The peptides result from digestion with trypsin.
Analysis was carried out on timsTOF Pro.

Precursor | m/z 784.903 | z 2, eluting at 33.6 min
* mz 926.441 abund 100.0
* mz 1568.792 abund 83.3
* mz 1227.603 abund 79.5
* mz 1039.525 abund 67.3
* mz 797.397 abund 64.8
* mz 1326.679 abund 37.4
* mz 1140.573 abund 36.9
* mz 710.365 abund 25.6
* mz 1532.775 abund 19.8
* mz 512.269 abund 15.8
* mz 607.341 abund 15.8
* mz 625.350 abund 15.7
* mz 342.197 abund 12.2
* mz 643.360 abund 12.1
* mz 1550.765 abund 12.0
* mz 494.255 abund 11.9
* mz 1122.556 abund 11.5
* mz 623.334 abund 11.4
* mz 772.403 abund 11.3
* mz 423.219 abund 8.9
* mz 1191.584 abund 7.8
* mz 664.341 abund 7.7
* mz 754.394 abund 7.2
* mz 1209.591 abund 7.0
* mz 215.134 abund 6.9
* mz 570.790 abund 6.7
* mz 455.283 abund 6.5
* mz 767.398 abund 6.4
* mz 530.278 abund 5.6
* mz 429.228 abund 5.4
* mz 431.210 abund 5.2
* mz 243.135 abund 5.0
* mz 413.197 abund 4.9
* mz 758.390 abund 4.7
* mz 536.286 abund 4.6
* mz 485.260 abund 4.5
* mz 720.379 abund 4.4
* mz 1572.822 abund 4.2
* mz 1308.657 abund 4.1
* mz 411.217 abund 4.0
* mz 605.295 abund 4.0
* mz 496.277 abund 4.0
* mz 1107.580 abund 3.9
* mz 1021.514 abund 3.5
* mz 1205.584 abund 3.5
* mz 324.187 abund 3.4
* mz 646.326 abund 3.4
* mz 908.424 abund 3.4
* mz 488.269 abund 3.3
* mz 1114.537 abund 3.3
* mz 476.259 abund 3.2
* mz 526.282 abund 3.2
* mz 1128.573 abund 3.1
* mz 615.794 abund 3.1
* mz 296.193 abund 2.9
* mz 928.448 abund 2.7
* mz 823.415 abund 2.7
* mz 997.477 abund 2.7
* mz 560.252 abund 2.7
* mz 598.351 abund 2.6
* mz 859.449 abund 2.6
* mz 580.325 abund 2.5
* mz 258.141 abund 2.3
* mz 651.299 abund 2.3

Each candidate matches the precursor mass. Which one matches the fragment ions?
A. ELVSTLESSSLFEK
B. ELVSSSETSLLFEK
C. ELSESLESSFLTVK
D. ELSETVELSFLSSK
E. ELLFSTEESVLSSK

Option A: ELVSTLESSSLFEK.

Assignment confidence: 0.99
Identified fragments:
- 215.134: a2
- 243.135: b2
- 258.141: y2-H2O
- 324.187: b3-H2O
- 342.197: b3
- 411.217: b4-H2O
- 423.219: y3
- 429.228: b4
- 431.210: internal STLE
- 512.269: b5-H2O
- 530.278: b5
- 570.790: y10(2+)
- 605.295: y11-H2O(2+)
- 623.334: y5
- 625.350: b6-H2O
- 643.360: b6
- 710.365: y6
- 720.379: y13(2+)
- 754.394: b7-H2O
- 772.403: b7
- 797.397: y7
- 908.424: y8-H2O
- 926.441: y8
- 928.448: b9-H2O
- 1021.514: y9-H2O
- 1039.525: y9
- 1122.556: y10-H2O
- 1128.573: b11-H2O
- 1140.573: y10
- 1209.591: y11-H2O
- 1227.603: y11
- 1308.657: y12-H2O
- 1326.679: y12
- 1568.792: parent